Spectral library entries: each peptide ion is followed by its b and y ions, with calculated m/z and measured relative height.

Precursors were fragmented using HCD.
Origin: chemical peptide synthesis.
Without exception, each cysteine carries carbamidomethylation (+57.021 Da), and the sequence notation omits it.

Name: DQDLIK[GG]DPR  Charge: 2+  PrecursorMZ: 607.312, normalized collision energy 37
1) 272.172 ... 100.0 y2
2) 359.120 ... 26.0 b3
3) 244.093 ... 11.0 b2
4) 175.119 ... 9.0 y1
5) 742.421 ... 9.0 y5
6) 970.532 ... 9.0 y7
7) 629.337 ... 8.0 y4
8) 472.204 ... 5.0 b4
9) 855.505 ... 5.0 y6

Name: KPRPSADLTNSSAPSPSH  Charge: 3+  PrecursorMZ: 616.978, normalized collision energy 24
1) 524.246 ... 100.0 y5
2) 663.344 ... 79.2 b13^2
3) 584.309 ... 54.2 b11^2
4) 540.793 ... 41.7 b10^2
5) 483.772 ... 37.5 b9^2
6) 627.826 ... 33.3 b12^2
7) 682.315 ... 33.3 y7
8) 595.283 ... 29.2 y6
9) 769.348 ... 20.8 y8
10) 262.627 ... 16.7 y5^2
11) 340.162 ... 16.7 y3
12) 433.248 ... 16.7 b8^2
13) 883.390 ... 16.7 y9
14) 376.706 ... 12.5 b7^2
15) 156.077 ... 8.3 y1
16) 847.429 ... 8.3 b17^2
17) 865.489 ... 8.3 b8
18) 966.537 ... 8.3 b9
19) 298.145 ... 4.2 y6^2
20) 442.199 ... 4.2 y9^2
21) 492.723 ... 4.2 y10^2
22) 752.405 ... 4.2 b7
23) 755.386 ... 4.2 b15^2

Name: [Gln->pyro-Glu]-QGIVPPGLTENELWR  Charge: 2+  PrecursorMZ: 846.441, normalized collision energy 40
1) 1214.616 ... 100.0 y10
2) 656.338 ... 70.0 y11^2
3) 1117.564 ... 70.0 y9
4) 947.458 ... 59.0 y7
5) 1311.669 ... 56.0 y11
6) 607.812 ... 45.0 y10^2
7) 175.119 ... 33.0 y1
8) 717.368 ... 33.0 y5
9) 846.410 ... 30.0 y6
10) 1060.542 ... 22.0 y8
11) 474.282 ... 17.0 y3
12) 361.198 ... 14.0 y2
13) 282.145 ... 10.0 b3
14) 381.213 ... 8.0 b4
15) 603.325 ... 8.0 y4
16) 559.285 ... 3.0 y9^2

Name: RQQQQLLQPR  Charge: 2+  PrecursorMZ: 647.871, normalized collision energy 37
1) 895.511 ... 100.0 b7
2) 1023.569 ... 100.0 b8
3) 272.172 ... 88.2 y2
4) 782.427 ... 82.4 b6
5) 1138.633 ... 82.4 y9
6) 669.343 ... 76.5 b5
7) 754.457 ... 58.8 y6
8) 1010.574 ... 52.9 y8
9) 335.175 ... 47.1 b5^2
10) 175.119 ... 41.2 y1
11) 513.314 ... 29.4 y4
12) 541.284 ... 29.4 b4
13) 882.516 ... 29.4 y7
14) 391.717 ... 23.5 b6^2
15) 400.230 ... 23.5 y3
16) 626.398 ... 23.5 y5
17) 413.226 ... 17.7 b3
18) 285.167 ... 11.8 b2
19) 560.815 ... 11.8 b9^2
20) 1120.622 ... 11.8 b9

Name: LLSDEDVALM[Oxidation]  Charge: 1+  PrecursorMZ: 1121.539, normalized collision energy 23
1) 843.409 ... 100.0 b8
2) 956.494 ... 78.0 b9
3) 772.372 ... 72.0 b7
4) 673.304 ... 18.0 b6
5) 449.243 ... 12.0 y4
6) 350.174 ... 11.0 y3
7) 895.371 ... 11.0 y8
8) 564.270 ... 8.0 y5
9) 279.137 ... 7.0 y2
10) 558.277 ... 4.0 b5
11) 693.312 ... 4.0 y6
12) 808.339 ... 4.0 y7
13) 166.053 ... 2.0 y1
14) 429.234 ... 2.0 b4